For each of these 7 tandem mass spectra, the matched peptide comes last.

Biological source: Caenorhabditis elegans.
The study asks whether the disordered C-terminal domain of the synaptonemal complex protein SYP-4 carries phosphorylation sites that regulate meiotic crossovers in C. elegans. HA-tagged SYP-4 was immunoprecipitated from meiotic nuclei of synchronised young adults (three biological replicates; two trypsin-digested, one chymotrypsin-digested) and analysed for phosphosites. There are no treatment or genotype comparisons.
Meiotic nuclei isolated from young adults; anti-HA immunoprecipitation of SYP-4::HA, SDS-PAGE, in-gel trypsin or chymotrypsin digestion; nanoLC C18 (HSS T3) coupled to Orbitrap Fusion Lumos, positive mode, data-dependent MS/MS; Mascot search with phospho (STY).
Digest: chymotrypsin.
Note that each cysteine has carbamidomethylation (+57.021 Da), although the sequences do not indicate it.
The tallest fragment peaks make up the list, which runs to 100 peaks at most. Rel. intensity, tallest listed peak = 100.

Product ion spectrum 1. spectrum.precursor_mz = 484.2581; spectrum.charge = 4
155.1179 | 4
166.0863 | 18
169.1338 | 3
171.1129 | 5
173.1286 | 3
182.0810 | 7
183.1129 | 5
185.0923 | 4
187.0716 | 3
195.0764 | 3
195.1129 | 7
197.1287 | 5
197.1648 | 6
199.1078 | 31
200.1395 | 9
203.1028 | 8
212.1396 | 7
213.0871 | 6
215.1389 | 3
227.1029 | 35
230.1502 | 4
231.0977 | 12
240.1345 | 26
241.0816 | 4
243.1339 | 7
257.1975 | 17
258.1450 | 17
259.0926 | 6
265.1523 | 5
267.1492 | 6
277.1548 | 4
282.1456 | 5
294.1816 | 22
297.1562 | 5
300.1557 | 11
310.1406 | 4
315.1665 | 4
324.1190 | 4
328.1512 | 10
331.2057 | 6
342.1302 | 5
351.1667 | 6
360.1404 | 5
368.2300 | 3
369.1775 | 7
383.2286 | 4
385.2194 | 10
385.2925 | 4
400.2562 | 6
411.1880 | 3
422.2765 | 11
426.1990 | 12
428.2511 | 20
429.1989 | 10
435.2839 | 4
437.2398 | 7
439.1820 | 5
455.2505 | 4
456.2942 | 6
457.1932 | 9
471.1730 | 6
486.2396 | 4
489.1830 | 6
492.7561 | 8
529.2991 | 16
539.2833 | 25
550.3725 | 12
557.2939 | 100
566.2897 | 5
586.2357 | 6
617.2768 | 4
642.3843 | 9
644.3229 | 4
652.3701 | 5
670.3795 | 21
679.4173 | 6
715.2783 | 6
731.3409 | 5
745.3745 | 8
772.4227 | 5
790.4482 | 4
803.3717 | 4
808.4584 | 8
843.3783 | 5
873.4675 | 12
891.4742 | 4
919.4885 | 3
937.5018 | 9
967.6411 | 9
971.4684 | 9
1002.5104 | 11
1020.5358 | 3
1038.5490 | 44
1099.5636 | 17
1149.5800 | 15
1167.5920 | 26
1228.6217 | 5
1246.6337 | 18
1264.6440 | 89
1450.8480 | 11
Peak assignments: 557.2939 is b5+ | 1264.6440 is y10+ | 1038.5490 is y8+ | 227.1029 is int(PE) | 199.1078 is int(PE-CO) | 1167.5920 is y9+ | 240.1345 is b2-H2O+ | 539.2833 is b5-H2O+ | 294.1816 is y2+ | 670.3795 is b6+ | 428.2511 is b4+ | 1246.6337 is y10-H2O+ | 166.0863 is y1+ | 257.1975 is int(KK) | 258.1450 is b2+ | 529.2991 is a5+ | 1149.5800 is y9-H2O+ | 231.0977 is int(ET) | 550.3725 is y4+ | 300.1557 is int(EGL) | 422.2765 is y3+ | 429.1989 is int(EGLE) | 328.1512 is int(PET) | 937.5018 is y7+ | 457.1932 is int(PETE) | 642.3843 is a6+ | 745.3745 is y12-NH3++ | 808.4584 is y6+ | 203.1028 is int(ET-CO) | 243.1339 is int(LE) | 489.1830 is int(ETEE) | 331.2057 is y5-H2O++ | 213.0871 is int(ET-H2O) | 679.4173 is y5+ | 586.2357 is int(PETEE) | 715.2783 is int(PETEEE) | 400.2562 is a4+ | 259.0926 is int(EE) | 171.1129 is int(GL) | 282.1456 is int(EGL-H2O) | 342.1302 is int(ETE-H2O) | 360.1404 is int(ETE) | 652.3701 is b6-H2O+ | 297.1562 is b3-H2O+ | 790.4482 is y6-H2O+ | 241.0816 is int(EE-H2O) | 315.1665 is b3+ | 385.2925 is int(KKK) | 230.1502 is a2+ | 310.1406 is int(PET-H2O) | 277.1548 is y2-NH3+ | 215.1389 is int(LE-CO) | 1020.5358 is y8-H2O+ | 919.4885 is y7-H2O+ | 187.0716 is int(EG)
Rank 1: KEGLELPETEEEKKKF
Probability: 99%
Observed mass: 1933.003 Da | Residues whose order the peaks leave open: K1-E2

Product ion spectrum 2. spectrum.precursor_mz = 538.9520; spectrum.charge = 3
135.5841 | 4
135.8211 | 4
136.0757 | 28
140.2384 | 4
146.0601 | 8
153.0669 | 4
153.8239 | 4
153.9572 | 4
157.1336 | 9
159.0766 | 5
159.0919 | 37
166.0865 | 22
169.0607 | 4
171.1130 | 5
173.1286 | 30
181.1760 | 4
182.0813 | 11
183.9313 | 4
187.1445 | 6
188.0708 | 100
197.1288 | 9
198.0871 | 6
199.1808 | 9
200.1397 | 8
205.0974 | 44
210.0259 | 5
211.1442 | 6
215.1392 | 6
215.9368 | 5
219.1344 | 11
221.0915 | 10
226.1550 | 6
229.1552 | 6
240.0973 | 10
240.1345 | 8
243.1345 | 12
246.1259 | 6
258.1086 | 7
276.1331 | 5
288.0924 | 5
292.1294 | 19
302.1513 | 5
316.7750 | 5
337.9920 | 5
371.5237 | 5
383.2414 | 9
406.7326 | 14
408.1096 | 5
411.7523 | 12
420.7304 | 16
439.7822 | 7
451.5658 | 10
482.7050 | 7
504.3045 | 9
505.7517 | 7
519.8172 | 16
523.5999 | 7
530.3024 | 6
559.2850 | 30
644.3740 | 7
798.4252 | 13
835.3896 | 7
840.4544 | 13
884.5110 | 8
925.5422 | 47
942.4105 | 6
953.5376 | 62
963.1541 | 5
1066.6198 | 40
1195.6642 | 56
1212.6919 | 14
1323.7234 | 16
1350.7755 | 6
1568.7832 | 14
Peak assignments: 953.5376 is b9+ | 1195.6642 is b11+ | 925.5422 is a9+ | 205.0974 is y1+ | 1066.6198 is b10+ | 159.0919 is Imm-W | 292.1294 is y2+ | 420.7304 is b8++ | 1323.7234 is b12+ | 840.4544 is b8+
Rank 1: MGPKGRNVIIEQSW
Probability: 90%
Observed mass: 1613.834 Da | Residues whose order the peaks leave open: M1-V8

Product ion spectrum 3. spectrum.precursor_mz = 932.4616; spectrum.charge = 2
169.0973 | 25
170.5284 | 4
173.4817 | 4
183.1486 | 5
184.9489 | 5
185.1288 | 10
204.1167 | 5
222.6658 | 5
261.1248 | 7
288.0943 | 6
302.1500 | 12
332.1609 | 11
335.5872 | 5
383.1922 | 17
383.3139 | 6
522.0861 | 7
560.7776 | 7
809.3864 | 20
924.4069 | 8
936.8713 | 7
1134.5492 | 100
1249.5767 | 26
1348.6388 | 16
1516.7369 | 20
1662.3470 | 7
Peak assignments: 1134.5492 is y10+ | 1249.5767 is y11+ | 169.0973 is int(PA) | 809.3864 is y7+ | 1516.7369 is y14+ | 383.1922 is int(PAVD) | 1348.6388 is y12+ | 332.1609 is int(YPA) | 185.1288 is b2+ | 924.4069 is y8+ | 261.1248 is int(YP)
Rank 1: AIYPAVDPLDSTSRIMD
Probability: 90%
Observed mass: 1862.909 Da | Residues whose order the peaks leave open: A1-I2, P4-A5, P8-L9, S11-D17

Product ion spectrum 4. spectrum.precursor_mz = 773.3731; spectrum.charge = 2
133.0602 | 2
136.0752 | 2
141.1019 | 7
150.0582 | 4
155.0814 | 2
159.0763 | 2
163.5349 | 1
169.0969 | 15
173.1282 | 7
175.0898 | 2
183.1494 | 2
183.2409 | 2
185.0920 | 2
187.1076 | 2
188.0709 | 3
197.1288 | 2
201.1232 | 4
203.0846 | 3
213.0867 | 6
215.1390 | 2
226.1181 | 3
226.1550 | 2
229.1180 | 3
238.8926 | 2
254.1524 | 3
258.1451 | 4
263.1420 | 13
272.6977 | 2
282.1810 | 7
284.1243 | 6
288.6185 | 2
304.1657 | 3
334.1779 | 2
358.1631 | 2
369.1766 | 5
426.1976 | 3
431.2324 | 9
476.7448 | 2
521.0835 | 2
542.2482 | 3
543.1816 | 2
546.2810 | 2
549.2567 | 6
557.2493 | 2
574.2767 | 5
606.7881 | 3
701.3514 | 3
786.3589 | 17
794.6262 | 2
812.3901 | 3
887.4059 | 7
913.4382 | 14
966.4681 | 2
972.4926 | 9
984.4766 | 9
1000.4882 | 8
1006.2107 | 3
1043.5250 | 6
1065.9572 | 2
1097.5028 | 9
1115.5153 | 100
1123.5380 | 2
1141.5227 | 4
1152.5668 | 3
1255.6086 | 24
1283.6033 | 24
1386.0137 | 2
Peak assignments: 1115.5153 is b10+ | 1283.6033 is b12+ | 1255.6086 is a12+ | 786.3589 is b7+ | 169.0969 is int(PA) | 263.1420 is y2+ | 431.2324 is y4+ | 1097.5028 is b10-H2O+ | 972.4926 is a9+ | 1000.4882 is b9+ | 282.1810 is int(PAL) | 887.4059 is b8+ | 141.1019 is int(PA-CO) | 549.2567 is b10-H2O++ | 213.0867 is int(PD) | 284.1243 is int(DPA) | 574.2767 is b5+ | 150.0582 is y1+ | 201.1232 is int(LD-CO) | 606.7881 is b11++ | 203.0846 is b2+ | 229.1180 is int(LD) | 542.2482 is int(PDTLD) | 546.2810 is a5+ | 215.1390 is int(TL) | 334.1779 is y3+ | 175.0898 is a2+ | 557.2493 is b5-NH3+ | 185.0920 is int(PD-CO) | 197.1288 is int(TL-H2O)
Rank 1: MATNRPDTLDPALM
Probability: 99%
Observed mass: 1544.732 Da | Residues whose order the peaks leave open: M1-A2, T3-R5, P6-D7

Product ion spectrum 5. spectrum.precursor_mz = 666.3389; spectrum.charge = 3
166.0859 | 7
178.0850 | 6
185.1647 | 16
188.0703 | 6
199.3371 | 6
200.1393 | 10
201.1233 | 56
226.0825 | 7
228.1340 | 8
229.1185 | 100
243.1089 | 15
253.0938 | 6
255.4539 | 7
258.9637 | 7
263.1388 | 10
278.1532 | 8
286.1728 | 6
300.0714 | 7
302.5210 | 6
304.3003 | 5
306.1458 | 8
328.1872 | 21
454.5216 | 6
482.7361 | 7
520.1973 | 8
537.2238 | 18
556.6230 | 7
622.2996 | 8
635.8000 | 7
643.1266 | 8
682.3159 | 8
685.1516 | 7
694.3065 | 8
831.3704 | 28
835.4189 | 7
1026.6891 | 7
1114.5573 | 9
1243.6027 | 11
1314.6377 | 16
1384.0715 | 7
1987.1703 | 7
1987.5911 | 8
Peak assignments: 229.1185 is b2+ | 201.1233 is a2+ | 831.3704 is y7+ | 328.1872 is b3+ | 1314.6377 is y12+ | 243.1089 is int(NQ) | 1243.6027 is y11+ | 200.1393 is int(AK) | 1114.5573 is y10+ | 228.1340 is int(IN) | 278.1532 is y2+ | 694.3065 is y6+ | 622.2996 is y11++ | 835.4189 is y15++ | 253.0938 is int(HD)
Rank 1: VEVINQAEGIIHDTEAKM
Probability: 90%
Observed mass: 1995.995 Da | Residues whose order the peaks leave open: V1-E2, I4-Q6, G9-I11, D13-A16, K17-M18

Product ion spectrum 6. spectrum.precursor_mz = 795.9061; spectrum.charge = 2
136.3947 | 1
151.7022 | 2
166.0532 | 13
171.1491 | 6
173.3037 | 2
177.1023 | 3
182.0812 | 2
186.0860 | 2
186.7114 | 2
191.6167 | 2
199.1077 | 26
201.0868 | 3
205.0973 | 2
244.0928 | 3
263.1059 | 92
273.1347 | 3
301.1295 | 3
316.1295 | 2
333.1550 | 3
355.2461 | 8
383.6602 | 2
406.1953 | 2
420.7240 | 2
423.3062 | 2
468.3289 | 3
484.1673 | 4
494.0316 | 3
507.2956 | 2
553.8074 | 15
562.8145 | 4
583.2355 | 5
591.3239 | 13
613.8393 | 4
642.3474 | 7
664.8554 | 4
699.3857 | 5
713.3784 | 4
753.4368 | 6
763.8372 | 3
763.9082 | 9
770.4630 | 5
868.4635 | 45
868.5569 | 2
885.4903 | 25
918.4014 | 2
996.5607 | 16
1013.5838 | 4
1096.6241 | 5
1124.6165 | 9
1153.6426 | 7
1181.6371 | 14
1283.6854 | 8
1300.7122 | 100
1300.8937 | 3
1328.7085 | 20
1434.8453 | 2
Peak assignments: 1300.7122 is a13+ | 263.1059 is y2+ | 868.4635 is b9+ | 199.1077 is y2-CH4SO+ | 1328.7085 is b13+ | 996.5607 is b10+ | 553.8074 is b11-H2O++ | 1181.6371 is b12+ | 166.0532 is y1+ | 591.3239 is b12++ | 1124.6165 is b11+ | 763.9082 is precursor-CH4SO++ | 355.2461 is b3+ | 1153.6426 is a12+ | 171.1491 is a2+ | 753.4368 is b8+ | 1096.6241 is a11+ | 664.8554 is b13++ | 562.8145 is b11++ | 713.3784 is b14++ | 333.1550 is int(QGF) | 177.1023 is int(GF-CO) | 468.3289 is b4+ | 205.0973 is int(GF) | 186.0860 is int(QG)
Rank 1: VVRIGGGNDKQGFPM[+15.9949]
Probability: 99%
Observed mass: 1589.798 Da | Residues whose order the peaks leave open: V1-R3, G5-N8

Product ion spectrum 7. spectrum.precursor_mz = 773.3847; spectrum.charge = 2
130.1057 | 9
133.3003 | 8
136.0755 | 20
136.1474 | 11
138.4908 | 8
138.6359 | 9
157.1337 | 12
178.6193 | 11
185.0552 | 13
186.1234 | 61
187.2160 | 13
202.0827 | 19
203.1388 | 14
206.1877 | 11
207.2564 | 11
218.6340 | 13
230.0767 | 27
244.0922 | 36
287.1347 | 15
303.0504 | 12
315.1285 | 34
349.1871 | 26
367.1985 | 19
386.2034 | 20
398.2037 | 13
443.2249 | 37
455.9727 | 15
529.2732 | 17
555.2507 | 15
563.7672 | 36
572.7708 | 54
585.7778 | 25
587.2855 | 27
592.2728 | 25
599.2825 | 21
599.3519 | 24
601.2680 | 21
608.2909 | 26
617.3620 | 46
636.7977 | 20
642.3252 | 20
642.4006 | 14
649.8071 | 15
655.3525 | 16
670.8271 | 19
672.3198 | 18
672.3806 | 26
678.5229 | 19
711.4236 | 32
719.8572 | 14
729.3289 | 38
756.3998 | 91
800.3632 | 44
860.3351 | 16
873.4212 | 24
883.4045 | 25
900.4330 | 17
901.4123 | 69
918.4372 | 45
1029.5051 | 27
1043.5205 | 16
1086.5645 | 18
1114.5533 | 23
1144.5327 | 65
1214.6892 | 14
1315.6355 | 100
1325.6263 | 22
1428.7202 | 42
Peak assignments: 901.4123 is b8+ | 1144.5327 is b10+ | 572.7708 is b10++ | 800.3632 is b7+ | 729.3289 is b6+ | 244.0922 is int(DAG) | 563.7672 is b10-H2O++ | 315.1285 is int(DAGA) | 230.0767 is b2+ | 1029.5051 is b9+ | 608.2909 is b11++ | 883.4045 is b8-H2O+ | 873.4212 is a8+ | 1325.6263 is b13-H2O+ | 601.2680 is b5+ | 599.2825 is b11-H2O++ | 636.7977 is b12++ | 202.0827 is a2+ | 672.3198 is b13++ | 719.8572 is b14-H2O++ | 203.1388 is y2+
Rank 1: NDSQRQATKDAGAIA
Probability: 99%
Observed mass: 1544.755 Da | Residues whose order the peaks leave open: N1-D2, S3-R5, I14-A15